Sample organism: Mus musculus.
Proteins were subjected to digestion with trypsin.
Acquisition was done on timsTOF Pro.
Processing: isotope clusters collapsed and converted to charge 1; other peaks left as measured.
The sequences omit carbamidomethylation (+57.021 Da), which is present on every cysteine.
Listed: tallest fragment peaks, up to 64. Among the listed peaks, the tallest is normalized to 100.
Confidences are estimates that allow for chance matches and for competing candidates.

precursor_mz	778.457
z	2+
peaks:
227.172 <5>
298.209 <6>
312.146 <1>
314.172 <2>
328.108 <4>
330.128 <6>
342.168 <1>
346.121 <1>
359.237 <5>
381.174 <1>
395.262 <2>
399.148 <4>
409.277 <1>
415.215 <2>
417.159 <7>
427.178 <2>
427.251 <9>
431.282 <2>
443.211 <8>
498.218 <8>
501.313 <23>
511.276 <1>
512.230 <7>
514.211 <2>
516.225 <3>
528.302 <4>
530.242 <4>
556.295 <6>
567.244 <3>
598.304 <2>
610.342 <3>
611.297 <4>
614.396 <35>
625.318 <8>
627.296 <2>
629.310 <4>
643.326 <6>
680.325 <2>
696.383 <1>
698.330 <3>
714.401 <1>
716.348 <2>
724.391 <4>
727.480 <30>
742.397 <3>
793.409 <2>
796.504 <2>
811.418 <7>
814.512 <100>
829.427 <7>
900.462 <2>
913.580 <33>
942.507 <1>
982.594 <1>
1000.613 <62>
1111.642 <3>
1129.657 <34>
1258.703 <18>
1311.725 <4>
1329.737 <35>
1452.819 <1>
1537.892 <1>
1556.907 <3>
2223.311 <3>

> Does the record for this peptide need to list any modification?
No.

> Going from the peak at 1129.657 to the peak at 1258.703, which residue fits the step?
The gap equals 129.046 and corresponds to glutamate (E), which has a residue mass of 129.043.

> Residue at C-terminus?
Arginine (R).

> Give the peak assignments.
227.172 = b2, 298.209 = b3, 314.172 = IAE internal, 330.128 = AEE internal, 346.121 = EES internal, 359.237 = y3, 417.159 = AEES internal, 427.251 = b4, 443.211 = IAEE internal, 501.313 = y5, 528.302 = a5, 556.295 = b5, 614.396 = y6, 625.318 = b6-H2O, 643.326 = b6, 714.401 = a7, 724.391 = b7-H2O, 727.480 = y7, 742.397 = b7, 796.504 = y8-H2O, 811.418 = b8-H2O, 814.512 = y8, 829.427 = b8, 913.580 = y9, 942.507 = b9, 982.594 = y10-H2O, 1000.613 = y10, 1111.642 = y11-H2O, 1129.657 = y11, 1258.703 = y12, 1311.725 = y13-H2O, 1329.737 = y13

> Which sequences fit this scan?
LIAEESVSLLAAALR (high, 99%)

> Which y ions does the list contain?
y3, y5, y6, y7, y8, y9, y10, y11, y12 and y13.

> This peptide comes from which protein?
Monofunctional C1-tetrahydrofolate synthase, mitochondrial (Mthfd1l, Q3V3R1), residues 311 to 325.

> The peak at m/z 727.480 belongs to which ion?
The ion at m/z 727.480 is y7, corresponding to the last 7 residues (LLAAALR), charge 1+.